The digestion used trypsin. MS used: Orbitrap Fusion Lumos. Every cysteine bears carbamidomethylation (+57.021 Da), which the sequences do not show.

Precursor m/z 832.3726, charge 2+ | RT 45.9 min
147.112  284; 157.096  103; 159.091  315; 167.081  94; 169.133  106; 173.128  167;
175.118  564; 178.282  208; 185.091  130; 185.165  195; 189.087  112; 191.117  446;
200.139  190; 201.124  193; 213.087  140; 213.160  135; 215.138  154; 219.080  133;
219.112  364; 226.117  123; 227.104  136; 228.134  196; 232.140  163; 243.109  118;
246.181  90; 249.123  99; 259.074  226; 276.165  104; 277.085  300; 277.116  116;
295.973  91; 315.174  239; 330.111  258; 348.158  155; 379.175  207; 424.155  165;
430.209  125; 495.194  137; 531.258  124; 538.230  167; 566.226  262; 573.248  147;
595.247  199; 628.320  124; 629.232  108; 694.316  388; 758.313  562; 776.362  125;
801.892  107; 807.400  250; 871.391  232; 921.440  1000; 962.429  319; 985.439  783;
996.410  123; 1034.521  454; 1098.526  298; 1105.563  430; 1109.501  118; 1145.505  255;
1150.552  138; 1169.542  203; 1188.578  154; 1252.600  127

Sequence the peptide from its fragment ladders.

Precursor: m/z 832.3726; charge: 2+; neutral mass: 1662.731 Da.

Series: y; read from: C-terminus; start: water plus a proton (19.018):
y1 175.118: +156.100 = R
y2 232.140: +57.022 = G
y3 379.175: +147.035 = M(+15.99)
y5 595.247: +216.072 = a gap consistent with D + T, or E + S
y6 758.313: +163.066 = Y
y7 871.391: +113.078 = L/I
y8 985.439: +114.048 = N
y9 1098.526: +113.087 = L/I
From: last y ion; to: whole peptide (MH+); difference: 565.21 = an unread stretch

Reading from the N-terminal end, the b series starts at a proton (1.007):
b2 219.112: +218.105 = a gap consistent with A + F
b3 348.158: +129.046 = E
b4 495.194: +147.036 = M(+15.99)
b5 566.226: +71.032 = A

Result: [gap 218.105]EM(+15.99)ALNLY[gap 216.072]M(+15.99)GR, incomplete where a mass is shown. L = Leu or Ile.

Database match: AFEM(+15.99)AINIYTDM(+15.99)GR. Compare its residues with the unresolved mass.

AF weighs 218.106, for the gap of 218.105.
TD weighs 216.075, for the gap of 216.072.
Calculated mass 1662.738 Da; observed 1662.731 Da.

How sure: 0.90
Peaks accounted for:
y1 175.118
a2 191.117
b2 219.112
y2 232.140
y3-CH4SO 315.174
b3 348.158
y3 379.175
internal FEM(+15.99) 424.155
b4 495.194
a5 538.230
b5 566.226
y5 595.247
y6-CH4SO 694.316
y6 758.313
y7-CH4SO 807.400
y7 871.391
y8-CH4SO 921.440
y8 985.439
y9-CH4SO 1034.521
y9 1098.526
y10-CH4SO 1105.563
y11-CH4SO 1252.600